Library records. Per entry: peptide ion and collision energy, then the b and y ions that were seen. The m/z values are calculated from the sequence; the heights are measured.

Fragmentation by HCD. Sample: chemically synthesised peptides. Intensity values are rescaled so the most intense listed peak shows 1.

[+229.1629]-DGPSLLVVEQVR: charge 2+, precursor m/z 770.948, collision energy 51
175.1190;0.79[y1] 274.1874;0.12[y2] 345.1971;0.80[b1] 402.2186;0.25[b2]
499.2714;0.12[b3] 531.2885;0.06[y4] 586.3034;0.90[b4] 630.3569;0.07[y5]
699.3875;1.00[b5] 729.4254;0.06[y6] 812.4716;0.47[b6] 842.5094;0.04[y7]
911.5400;0.10[b7] 955.5935;0.01[y8] 1042.6255;0.01[y9] 1139.6783;0.01[y10]
1196.6997;0.05[y11]

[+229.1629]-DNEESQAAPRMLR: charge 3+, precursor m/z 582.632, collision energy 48
175.1190;1.00[y1] 288.2030;0.12[y2] 336.7023;0.09[y5^2] 345.1971;0.47[b1]
372.2209;0.05[y6^2] 407.7394;0.04[y7^2] 419.2435;0.21[y3] 459.2401;0.72[b2]
471.7687;0.02[y8^2] 579.8060;0.04[y10^2] 588.2827;0.89[b3] 644.3273;0.02[y11^2]
664.3256;0.02[b10^2] 717.3253;0.44[b4] 743.4345;0.02[y6] 804.3573;0.18[b5]
814.4716;0.02[y7] 932.4159;0.06[b6] 1003.4530;0.03[b7] 1029.5623;0.02[y9]
1074.4901;0.02[b8]

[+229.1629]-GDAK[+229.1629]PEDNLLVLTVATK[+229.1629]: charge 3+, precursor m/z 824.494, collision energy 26
376.2757;0.17[y1] 402.2186;0.08[b2] 415.7604;0.07[b4^2] 477.3234;0.28[y2]
528.8081;0.08[b6^2] 548.3605;0.58[y3] 586.3216;0.52[b7^2] 643.3431;0.06[b8^2]
647.4290;0.29[y4] 699.8851;0.22[b9^2] 748.4766;0.39[y5] 756.4271;0.66[b10^2]
805.9614;1.00[b11^2] 830.5136;0.02[b4] 861.5607;0.33[y6] 862.5034;0.73[b12^2]
913.0272;0.31[b13^2] 960.6291;0.15[y7] 962.5614;0.13[b14^2] 998.0800;0.19[b15^2]
1035.6323;0.06[y15^2] 1048.6038;0.06[b16^2] 1073.7131;0.05[y8] 1300.8402;0.05[y10]

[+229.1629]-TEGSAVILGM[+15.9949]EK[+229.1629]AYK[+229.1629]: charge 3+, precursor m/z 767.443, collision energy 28
376.2757;1.00[y1] 460.2605;0.50[b2] 484.3207;1.00[y4^2] 774.4195;1.00[b6]

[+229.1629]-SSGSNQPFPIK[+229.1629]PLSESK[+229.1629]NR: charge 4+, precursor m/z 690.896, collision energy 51
175.1190;0.24[y1] 289.1619;0.05[y2] 317.2022;0.34[b1] 367.2296;0.03[y4^2]
404.2343;0.42[b2] 461.2557;1.00[b3] 548.2878;0.98[b4] 580.3353;0.04[y8^2]
662.3307;0.77[b5] 733.4518;0.10[y4] 758.9642;0.02[y9^2] 790.3893;0.33[b6]
862.4944;0.02[y5] 864.0327;0.02[y11^2] 887.4420;0.02[b7] 949.5264;0.04[y6]
1034.5105;0.02[b8] 1062.6105;0.03[y7] 1159.6632;0.19[y8]

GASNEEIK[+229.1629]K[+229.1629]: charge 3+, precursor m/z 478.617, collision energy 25
129.0659;0.12[b2] 216.0979;0.06[b3] 367.2704;0.75[y2^2] 376.2757;0.25[y1]
423.8125;0.75[y3^2] 459.1834;0.06[b5] 488.3338;1.00[y4^2] 552.8551;0.69[y5^2]
609.8765;0.41[y6^2] 653.3926;0.41[y7^2]

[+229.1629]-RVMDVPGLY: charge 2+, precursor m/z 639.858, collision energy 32
182.0812;0.20[y1] 295.1652;0.15[y2] 352.1867;0.02[y3] 366.2072;1.00[b4^2]
386.2713;0.04[b1] 415.7414;0.26[b5^2] 449.2395;0.40[y4] 464.2678;0.25[b6^2]
485.3397;0.01[b2] 492.7785;1.00[b7^2] 548.3079;0.12[y5] 549.3206;0.72[b8^2]
616.3802;0.03[b3] 731.4072;0.86[b4] 830.4756;0.37[b5] 984.5498;0.39[b7]
1097.6339;0.11[b8]